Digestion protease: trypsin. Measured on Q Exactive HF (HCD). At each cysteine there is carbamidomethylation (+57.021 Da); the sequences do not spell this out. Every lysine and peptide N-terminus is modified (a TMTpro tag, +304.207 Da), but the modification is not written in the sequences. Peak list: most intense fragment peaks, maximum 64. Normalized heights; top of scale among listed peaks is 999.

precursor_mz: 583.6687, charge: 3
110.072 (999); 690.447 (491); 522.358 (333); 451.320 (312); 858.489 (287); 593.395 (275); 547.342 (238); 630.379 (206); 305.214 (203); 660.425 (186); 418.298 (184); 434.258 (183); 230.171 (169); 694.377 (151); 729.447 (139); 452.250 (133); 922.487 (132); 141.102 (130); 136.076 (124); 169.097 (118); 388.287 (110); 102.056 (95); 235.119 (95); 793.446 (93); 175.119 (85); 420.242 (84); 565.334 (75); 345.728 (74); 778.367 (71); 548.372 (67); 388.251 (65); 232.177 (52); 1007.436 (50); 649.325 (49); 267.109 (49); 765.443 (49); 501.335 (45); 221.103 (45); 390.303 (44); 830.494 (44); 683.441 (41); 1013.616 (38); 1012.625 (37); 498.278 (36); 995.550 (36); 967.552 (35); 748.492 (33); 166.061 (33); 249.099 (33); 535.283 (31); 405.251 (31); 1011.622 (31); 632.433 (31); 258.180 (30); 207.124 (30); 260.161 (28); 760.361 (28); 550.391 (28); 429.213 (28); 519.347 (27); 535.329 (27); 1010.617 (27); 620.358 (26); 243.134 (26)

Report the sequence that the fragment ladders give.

A precursor at m/z 583.6687 with charge 3+ means a neutral mass of 1747.984 Da.

In the y series, reading runs from the C-terminus and begins at water plus a proton (19.018):
y1 451.320: +432.302 = K(+304.21)
y2 522.358: +71.038 = A
y3 593.395: +71.037 = A
y4 690.447: +97.052 = P
MH+ - last y ion: 1058.54 = an unassigned stretch

b series | from N-terminus | start H+ (1.007):
b1 452.250: +451.243 = M(+15.99) with the terminal +304.21
b2 565.334: +113.084 = L/I
b3 694.377: +129.043 = E
b4 793.446: +99.069 = V
b5 922.487: +129.041 = E

Between the cleavages of b 922.487 and y 690.447, by the precursor mass: 137.06 = H

Peptide: M(+15.99)LEVEHPAAK | calculated mass: 1747.979 Da. Telling L from I takes more than these masses.

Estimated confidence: high, 99%
Peak annotations: 451.320 y1 | 522.358 y2 | 593.395 y3 | 690.447 y4 | 345.728 y4^2 | 452.250 b1 | 565.334 b2 | 694.377 b3 | 793.446 b4 | 922.487 b5 | 501.335 b2-CH4SO | 630.379 b3-CH4SO | 729.447 b4-CH4SO | 858.489 b5-CH4SO | 995.550 b6-CH4SO | 141.102 int. PA-CO | 169.097 int. PA | 207.124 int. HP-CO | 235.119 int. HP | 243.134 int. LE | 249.099 int. EH-H2O | 267.109 int. EH | 102.056 imm(E) | 110.072 imm(H) | 305.214 cleaved tag